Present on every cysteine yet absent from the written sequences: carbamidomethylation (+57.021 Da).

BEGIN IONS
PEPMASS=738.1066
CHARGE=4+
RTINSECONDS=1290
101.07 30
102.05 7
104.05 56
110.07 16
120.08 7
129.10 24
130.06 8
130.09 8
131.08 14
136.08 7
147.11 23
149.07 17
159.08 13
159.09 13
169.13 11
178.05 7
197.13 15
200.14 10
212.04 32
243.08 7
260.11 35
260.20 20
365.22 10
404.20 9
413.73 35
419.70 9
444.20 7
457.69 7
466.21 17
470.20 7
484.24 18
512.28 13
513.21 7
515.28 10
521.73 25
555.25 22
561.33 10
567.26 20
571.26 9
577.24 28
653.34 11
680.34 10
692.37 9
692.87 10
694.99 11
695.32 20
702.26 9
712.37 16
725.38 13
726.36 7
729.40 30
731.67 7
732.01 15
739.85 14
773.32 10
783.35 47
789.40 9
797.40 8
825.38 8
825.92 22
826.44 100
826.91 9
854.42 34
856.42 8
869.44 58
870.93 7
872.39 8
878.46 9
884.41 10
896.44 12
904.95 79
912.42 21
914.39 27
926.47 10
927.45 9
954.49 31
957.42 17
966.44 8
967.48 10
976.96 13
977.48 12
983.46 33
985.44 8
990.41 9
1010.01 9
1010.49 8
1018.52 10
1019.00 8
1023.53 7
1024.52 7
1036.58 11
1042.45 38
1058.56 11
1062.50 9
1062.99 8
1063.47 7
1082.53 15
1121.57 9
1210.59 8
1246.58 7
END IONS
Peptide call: SAATHSPMMQVASGNGDRDPLPPGWEIK
How sure: near certain
Formula: C126H197N37O41S2; Calculated mass: 2948.3909 Da; Precursor mass error: +2.2 ppm; Matched intensity: 56%; Source protein: BAG family molecular chaperone regulator 3 (BAG3, O95817); Protein positions: 2-29; Taxon: Homo sapiens; Precursor neutral mass: 2948.397 Da
Labelled peaks:
101.07  immonium Q
102.05  immonium E
104.05  immonium M
110.07  immonium H
129.10  y1-H2O
130.09  y1-NH3
131.08  a2
147.11  y1
159.08  b2
159.09  immonium W
260.11  internal-MQ
260.20  y2
365.22  internal-LPPG
413.73  y7++
457.69  b9++
513.21  b10-NH3++
521.73  b10++
555.25  b6
567.26  internal-PPGWE
571.26  b11++
680.34  internal-PPGWEI
712.37  y6-NH3
729.40  y6
783.35  b8
797.40  y14++
825.92  y15++
826.44  y7
869.44  y16++
896.44  y17-NH3++
904.95  y17++
914.39  b9
954.49  y18++
957.42  b19++
1010.01  y19-NH3++
1018.52  y19++
1036.58  y9
1042.45  b10
1062.50  b21++

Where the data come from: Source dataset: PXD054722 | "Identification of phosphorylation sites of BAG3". The biological source of the sample is Homo sapiens. Experimental condition: strain: HEK293; material: cells; genotype: BAG3-FLAG + empty Myc vector; extract: anti-FLAG immunoprecipitate, BAG3 gel band, trypsin digest. Enzyme used for proteolysis: trypsin. Setup: Q Exactive, HCD.